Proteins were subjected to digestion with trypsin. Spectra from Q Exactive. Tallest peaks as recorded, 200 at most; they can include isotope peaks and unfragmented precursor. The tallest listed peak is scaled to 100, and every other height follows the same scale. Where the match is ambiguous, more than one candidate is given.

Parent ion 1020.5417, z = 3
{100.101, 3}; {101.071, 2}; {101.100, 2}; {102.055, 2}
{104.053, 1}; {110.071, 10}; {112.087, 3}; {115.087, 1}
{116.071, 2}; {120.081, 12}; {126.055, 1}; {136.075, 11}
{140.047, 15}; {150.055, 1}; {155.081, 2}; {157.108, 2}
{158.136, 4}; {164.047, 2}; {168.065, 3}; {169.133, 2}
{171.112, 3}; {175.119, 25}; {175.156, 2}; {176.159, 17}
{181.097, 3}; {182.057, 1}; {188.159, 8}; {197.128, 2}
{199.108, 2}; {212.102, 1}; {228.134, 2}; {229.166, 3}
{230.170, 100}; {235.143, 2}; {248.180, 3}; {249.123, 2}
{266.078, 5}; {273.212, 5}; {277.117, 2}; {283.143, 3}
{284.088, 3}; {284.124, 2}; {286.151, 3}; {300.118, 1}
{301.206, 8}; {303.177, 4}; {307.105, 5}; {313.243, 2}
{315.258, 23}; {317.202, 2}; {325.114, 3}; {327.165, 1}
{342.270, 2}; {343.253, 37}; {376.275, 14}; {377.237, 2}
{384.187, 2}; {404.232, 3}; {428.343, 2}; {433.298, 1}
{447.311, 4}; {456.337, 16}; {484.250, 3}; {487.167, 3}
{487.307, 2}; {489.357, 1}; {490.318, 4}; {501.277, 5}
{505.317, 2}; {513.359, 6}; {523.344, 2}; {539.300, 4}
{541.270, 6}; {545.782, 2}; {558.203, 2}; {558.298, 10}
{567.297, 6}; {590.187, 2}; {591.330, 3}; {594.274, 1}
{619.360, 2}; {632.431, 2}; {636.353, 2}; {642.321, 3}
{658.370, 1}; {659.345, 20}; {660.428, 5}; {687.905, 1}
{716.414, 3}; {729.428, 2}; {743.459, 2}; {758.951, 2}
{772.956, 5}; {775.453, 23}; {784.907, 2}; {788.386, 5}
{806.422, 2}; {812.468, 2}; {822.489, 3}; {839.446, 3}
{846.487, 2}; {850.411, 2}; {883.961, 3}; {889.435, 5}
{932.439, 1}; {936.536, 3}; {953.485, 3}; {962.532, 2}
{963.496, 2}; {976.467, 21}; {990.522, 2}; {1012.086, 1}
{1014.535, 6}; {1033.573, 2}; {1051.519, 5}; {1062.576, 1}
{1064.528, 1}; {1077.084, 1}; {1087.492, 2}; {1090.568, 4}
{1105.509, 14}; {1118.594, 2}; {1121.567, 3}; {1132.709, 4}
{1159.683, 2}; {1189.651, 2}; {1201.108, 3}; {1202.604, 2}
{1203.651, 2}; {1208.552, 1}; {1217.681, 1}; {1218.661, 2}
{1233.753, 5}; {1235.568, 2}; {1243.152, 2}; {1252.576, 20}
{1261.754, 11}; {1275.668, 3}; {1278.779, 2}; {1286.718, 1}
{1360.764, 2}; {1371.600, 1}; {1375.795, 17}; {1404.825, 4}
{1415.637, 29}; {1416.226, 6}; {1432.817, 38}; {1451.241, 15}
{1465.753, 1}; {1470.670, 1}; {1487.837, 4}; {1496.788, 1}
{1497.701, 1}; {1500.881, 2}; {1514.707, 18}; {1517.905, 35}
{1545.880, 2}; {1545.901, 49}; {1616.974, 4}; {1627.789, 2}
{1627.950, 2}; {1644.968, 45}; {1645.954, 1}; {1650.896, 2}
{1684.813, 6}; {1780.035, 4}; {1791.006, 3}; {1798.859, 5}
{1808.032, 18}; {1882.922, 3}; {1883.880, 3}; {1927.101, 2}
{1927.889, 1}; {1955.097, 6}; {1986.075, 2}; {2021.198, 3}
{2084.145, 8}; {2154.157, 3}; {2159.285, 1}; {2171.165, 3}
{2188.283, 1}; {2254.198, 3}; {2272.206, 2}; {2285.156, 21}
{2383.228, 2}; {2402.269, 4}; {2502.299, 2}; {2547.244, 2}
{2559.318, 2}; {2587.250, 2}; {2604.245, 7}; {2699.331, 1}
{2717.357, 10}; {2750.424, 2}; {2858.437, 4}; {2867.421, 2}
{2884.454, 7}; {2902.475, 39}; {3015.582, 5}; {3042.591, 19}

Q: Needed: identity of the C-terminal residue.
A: Arginine [R].

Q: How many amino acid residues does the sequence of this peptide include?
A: It contains 23 residues.

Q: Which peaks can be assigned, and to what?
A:
* 175.119 = y1
* 303.177 = y2
* 501.277 = y4
* 558.298 = y5
* 659.345 = y6
* 788.386 = y7
* 889.435 = y8
* 976.467 = y9
* 1105.509 = y10
* 1252.576 = y11
* 1415.637 = y12
* 1514.707 = y13
* 1627.789 = y14
* 1684.813 = y15
* 1798.859 = y16
* 1927.889 = y17
* 2285.156 = y18
* 2547.244 = y20
* 2717.357 = y22
* 343.253 = b1
* 456.337 = b2
* 513.359 = b3
* 660.428 = b4
* 775.453 = b5
* 1132.709 = b6
* 1261.754 = b7
* 1375.795 = b8
* 1432.817 = b9
* 1545.901 = b10
* 1644.968 = b11
* 1808.032 = b12
* 1955.097 = b13
* 2084.145 = b14
* 2171.165 = b15
* 2272.206 = b16
* 2502.299 = b18
* 2559.318 = b19
* 157.108 = y1-H2O
* 286.151 = y2-NH3
* 484.250 = y4-NH3
* 541.270 = y5-NH3
* 642.321 = y6-NH3
* 1087.492 = y10-H2O
* 2587.250 = y21-NH3
* 2699.331 = y22-H2O
* 1627.950 = b11-NH3
* 1791.006 = b12-NH3
* 1033.573 = b14-H2O++
* 2154.157 = b15-NH3
* 1077.084 = b15-H2O++
* 2254.198 = b16-H2O
* 1243.152 = b18-NH3++
* 315.258 = a1
* 428.343 = a2
* 632.431 = a4
* 1233.753 = a7
* 1404.825 = a9
* 1517.905 = a10
* 1616.974 = a11
* 1780.035 = a12
* 1927.101 = a13
* 1014.535 = precursor-H2O+++
* 155.081 = internal GP
* 171.112 = internal LG
* 181.097 = internal PT-H2O
* 199.108 = internal PT
* 249.123 = internal FE-CO
* 277.117 = internal FE
* 327.165 = internal PTQ
* 384.187 = internal GPTQ
* 487.307 = internal K[+229.1629]E
* 658.370 = internal K[+229.1629]ENG
* 101.071 = Imm-Q
* 102.055 = Imm-E
* 112.087 = Imm-R-NH3
* 120.081 = Imm-F
* 136.075 = Imm-Y
* 230.170 = intact tag

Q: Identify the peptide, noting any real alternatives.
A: [+229.1629]-ILGFDK[+229.1629]ENGIVYFESTETGPTQR
ID confidence: 99%
Runners-up: -

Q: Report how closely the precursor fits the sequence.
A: From the calculated m/z, 1020.5412, an error of +0.5 ppm follows.

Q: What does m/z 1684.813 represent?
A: At m/z 1684.813 the ion is y15, which denotes the last 15 residues (GIVYFESTETGPTQR), charge 1+.

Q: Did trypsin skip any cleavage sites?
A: missed=1; after K6.

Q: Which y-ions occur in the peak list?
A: y1, y2, y4, y5, y6, y7, y8, y9, y10, y11, y12, y13, y14, y15, y16, y17, y18, y20 and y22.